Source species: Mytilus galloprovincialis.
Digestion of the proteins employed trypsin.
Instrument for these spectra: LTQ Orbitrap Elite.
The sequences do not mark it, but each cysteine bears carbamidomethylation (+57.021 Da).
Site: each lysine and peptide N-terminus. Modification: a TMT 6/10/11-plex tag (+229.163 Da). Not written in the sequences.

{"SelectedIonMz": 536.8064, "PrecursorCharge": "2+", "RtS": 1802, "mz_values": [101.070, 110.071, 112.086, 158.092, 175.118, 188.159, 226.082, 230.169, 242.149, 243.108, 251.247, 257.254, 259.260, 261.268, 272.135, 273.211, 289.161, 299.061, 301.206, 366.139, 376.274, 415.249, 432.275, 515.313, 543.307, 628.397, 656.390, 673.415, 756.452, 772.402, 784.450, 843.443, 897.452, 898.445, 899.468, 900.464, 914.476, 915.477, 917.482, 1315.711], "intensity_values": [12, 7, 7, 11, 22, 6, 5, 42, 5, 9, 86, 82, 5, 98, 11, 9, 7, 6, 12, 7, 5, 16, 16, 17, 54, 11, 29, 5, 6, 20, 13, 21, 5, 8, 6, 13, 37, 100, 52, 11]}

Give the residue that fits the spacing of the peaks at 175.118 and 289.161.
Peak-to-peak difference 114.043; matches asparagine (N), residue mass 114.043.

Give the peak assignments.
m/z 543.307: b3
m/z 230.169: cleaved tag
m/z 656.390: b4
m/z 175.118: y1
m/z 772.402: y6
m/z 515.313: a3
m/z 415.249: b2
m/z 784.450: b5
m/z 301.206: b1
m/z 101.070: Imm-Q
m/z 272.135: y2-NH3
m/z 158.092: y1-NH3
m/z 628.397: a4
m/z 273.211: a1
m/z 289.161: y2
m/z 112.086: Imm-R-NH3
m/z 756.452: a5

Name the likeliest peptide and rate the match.
ANQLQNR 99%

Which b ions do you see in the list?
b1, b2, b3, b4 and b5.

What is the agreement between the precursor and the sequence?
m/z calculated: 536.8067. Resulting error: -0.5 ppm.

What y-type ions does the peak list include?
y1, y2 and y6.

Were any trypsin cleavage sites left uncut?
No site was missed.